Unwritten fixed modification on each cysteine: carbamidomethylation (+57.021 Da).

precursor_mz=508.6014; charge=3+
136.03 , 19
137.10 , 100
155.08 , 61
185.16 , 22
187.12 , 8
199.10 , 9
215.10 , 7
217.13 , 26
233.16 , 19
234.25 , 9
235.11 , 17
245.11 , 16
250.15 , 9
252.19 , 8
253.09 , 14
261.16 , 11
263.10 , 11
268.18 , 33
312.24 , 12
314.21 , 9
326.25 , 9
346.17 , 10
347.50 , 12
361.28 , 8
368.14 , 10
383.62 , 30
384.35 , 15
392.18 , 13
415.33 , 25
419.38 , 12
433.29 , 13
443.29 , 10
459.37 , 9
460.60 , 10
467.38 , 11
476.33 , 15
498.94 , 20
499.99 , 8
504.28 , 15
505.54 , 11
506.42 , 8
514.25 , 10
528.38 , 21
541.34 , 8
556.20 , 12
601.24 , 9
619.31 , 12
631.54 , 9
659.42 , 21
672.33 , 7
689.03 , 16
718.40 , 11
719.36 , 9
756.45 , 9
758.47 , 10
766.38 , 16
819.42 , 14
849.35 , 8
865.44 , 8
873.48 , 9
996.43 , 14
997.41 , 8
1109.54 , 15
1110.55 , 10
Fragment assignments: {"y1-H2O": 137.10, "y1": 155.08, "a2": 235.11, "b2-H2O": 245.11, "b2": 263.10, "y2": 268.18, "b5^2": 326.25, "b6^2": 383.62, "y3": 415.33, "b7^2": 433.29, "b8^2": 498.94, "b4": 514.25, "y4": 528.38, "y10^2": 631.54, "y5": 659.42, "y11^2": 689.03, "y6": 758.47, "b6": 766.38, "b7": 865.44, "y7": 873.48, "b8": 996.43, "b8 iso1": 997.41, "b9": 1109.54, "b9 iso1": 1110.55}
Candidate: FDK[Label:13C(6)15N(2)]DHDVMLFLK[Label:13C(6)15N(2)]
Chance of being right: 0.99
Lower-ranked matches: none in contention
Modifications: a heavy SILAC label on K3 and a heavy SILAC label on K12
Monoisotopic mass: 1522.7825 Da
Mass error: -0.1 ppm
Bond coverage: 10 of 11
Taxon: Homo sapiens
Measured neutral mass: 1522.782 Da
Order not fixed by the main ion series: K3-D4

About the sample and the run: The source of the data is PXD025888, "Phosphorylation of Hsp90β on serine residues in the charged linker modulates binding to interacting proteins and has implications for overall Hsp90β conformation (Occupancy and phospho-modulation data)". Organism(s): Homo sapiens. MS/MS acquired on Orbitrap Fusion. The fragment scans are low resolution (about ±0.5 m/z).